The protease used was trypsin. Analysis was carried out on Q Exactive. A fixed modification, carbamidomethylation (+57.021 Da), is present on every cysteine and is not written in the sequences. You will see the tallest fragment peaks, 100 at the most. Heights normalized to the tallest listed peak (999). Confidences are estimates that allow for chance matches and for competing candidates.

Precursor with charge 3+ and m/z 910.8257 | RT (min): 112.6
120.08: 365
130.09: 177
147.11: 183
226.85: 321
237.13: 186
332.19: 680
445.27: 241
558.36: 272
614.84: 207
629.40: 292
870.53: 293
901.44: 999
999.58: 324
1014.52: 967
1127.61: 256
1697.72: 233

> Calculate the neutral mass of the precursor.
Multiplying (m/z − 1.00728) by 3 gives a neutral mass of 2729.455 Da.

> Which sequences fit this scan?
1. HVIYGTTEILTGGEFIEQLALLGQK (high, 99%)

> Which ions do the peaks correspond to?
y1 (147.11), y3 (332.19), y4 (445.27), y5 (558.36), y6 (629.40), y8 (870.53), y9 (999.58), b2 (237.13), b8 (901.44), b9 (1014.52), b10 (1127.61), b11^2+ (614.84), y1-17 (130.09), immonium F (120.08)

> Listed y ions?
y1, y3, y4, y5, y6, y8 and y9.

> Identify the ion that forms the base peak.
At m/z 901.44 the ion is b8, which denotes the first 8 residues (HVIYGTTE), charge 1+.